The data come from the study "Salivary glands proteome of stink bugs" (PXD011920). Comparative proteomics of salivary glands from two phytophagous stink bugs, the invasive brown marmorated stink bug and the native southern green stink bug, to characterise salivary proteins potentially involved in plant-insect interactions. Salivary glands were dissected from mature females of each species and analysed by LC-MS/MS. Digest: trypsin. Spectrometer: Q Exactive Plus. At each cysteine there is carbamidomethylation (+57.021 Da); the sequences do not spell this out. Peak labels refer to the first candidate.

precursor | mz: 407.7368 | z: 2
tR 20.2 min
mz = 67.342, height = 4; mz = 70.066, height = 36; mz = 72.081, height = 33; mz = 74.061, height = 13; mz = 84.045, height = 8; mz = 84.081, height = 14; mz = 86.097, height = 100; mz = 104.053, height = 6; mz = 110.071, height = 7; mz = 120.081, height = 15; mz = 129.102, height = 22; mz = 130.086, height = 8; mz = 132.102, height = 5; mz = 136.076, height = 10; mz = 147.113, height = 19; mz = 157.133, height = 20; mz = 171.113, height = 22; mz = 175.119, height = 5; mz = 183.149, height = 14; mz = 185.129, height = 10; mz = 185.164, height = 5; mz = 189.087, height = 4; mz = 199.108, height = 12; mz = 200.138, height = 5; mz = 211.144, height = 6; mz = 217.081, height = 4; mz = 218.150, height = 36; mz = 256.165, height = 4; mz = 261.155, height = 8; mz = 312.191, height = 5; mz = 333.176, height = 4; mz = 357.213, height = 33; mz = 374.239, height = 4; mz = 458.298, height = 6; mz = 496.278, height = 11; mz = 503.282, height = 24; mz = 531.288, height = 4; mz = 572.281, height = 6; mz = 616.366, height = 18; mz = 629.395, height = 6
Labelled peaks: 86.097 -> imm. L/I, 218.150 -> y2, 70.066 -> imm. P, 357.213 -> y7++, 503.282 -> y5, 129.102 -> y1-H2O, 171.113 -> a2, 147.113 -> y1, 616.366 -> y6, 84.081 -> imm. K-NH3, 183.149 -> internal PL-CO, 74.061 -> a1, 199.108 -> b2, 496.278 -> internal PLGLD, 130.086 -> y1-NH3, 211.144 -> internal PL, 312.191 -> b3, 200.138 -> y2-H2O, 333.176 -> y3
Proposed sequence: TPLGLDAK
Confidence: 99%
PTMs: none; Calculated monoisotopic mass: 813.4596 Da; Share of listed intensity explained: 70%; Observed mass: 813.459 Da; Residues whose order the peaks leave open: G4-L5